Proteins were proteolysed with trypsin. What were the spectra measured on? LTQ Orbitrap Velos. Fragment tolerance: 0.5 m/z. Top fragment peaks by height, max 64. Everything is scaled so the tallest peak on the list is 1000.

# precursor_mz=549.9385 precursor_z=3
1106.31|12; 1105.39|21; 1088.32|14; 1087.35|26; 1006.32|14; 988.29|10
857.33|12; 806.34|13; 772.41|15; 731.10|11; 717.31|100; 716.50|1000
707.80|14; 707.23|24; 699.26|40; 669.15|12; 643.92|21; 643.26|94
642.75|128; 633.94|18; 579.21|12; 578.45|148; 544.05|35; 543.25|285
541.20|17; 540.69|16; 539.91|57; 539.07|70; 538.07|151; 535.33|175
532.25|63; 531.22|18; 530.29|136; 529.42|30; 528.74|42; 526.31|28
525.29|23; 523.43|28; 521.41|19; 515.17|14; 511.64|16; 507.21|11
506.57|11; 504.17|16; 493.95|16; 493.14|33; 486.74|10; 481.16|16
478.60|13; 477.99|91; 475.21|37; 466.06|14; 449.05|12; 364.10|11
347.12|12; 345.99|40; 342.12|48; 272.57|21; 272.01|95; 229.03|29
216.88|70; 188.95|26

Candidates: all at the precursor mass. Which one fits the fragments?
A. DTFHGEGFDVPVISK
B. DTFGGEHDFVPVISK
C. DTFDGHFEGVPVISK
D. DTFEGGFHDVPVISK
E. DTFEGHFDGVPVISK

Answer: E, DTFEGHFDGVPVISK. The b and y ion matches total 12 for A, 13 for B, 13 for C, 14 for D and 16 for E.

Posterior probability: 99%
Fragment annotation: a2 (188.95); b2 (216.88); y5^2+ (272.01); b3-18 (345.99); y13^3+ (477.99); b4 (493.14); y5-18 (525.29); y5-17 (526.31); b5-18 (532.25); y5 (543.25); y5 iso1 (544.05); y11^2+ (578.45); y12^2+ (642.75); y7 (699.26); y13-18^2+ (707.23); y13^2+ (716.50); b10-18 (1087.35); b10-18 iso1 (1088.32); b10 (1105.39); b10 iso1 (1106.31)